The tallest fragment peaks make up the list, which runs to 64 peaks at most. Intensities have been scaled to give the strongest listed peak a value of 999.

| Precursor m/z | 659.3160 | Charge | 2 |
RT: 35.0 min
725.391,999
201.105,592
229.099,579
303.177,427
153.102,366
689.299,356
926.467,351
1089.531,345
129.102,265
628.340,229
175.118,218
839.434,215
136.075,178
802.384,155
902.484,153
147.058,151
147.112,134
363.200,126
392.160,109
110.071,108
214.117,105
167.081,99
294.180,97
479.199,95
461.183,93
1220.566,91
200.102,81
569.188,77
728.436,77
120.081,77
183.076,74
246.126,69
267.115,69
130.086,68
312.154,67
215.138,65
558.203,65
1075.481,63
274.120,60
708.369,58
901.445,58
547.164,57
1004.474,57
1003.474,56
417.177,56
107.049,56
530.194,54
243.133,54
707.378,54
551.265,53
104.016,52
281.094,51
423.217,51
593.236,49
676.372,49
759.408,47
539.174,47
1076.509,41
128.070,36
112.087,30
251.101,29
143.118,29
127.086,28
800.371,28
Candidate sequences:
#1 IEC(pam)VLPENC(pam)R | very likely, 90%
PTMs: propionamide on C3 and propionamide on C9
Theoretical neutral mass: 1316.6217 Da
Precursor error: -3.2 ppm
Matched intensity: 13%
Precursor neutral mass: 1316.617 Da
Order not fixed by the main ion series: I1-E2, P6-C9
Identified fragments: 689.299: y5+ | 175.118: y1+ | 802.384: y6+ | 215.138: a2+ | 1075.481: y8+ | 708.369: b6-H2O+ | 901.445: y7+ | 417.177: b3+ | 243.133: b2+ | 112.087: immonium R-NH3

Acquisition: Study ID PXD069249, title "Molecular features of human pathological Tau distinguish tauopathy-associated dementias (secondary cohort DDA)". Organism: Homo sapiens. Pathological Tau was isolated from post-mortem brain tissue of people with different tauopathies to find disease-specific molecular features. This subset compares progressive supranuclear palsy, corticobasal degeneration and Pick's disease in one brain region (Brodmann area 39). Sample details: material: brain tissue, Brodmann area 39; extract: sarkosyl-insoluble fraction; clinical group: Pick's disease. Proteolysis was carried out with trypsin. The peptide ions were fragmented by HCD; the mass spectrometer was Q Exactive HF.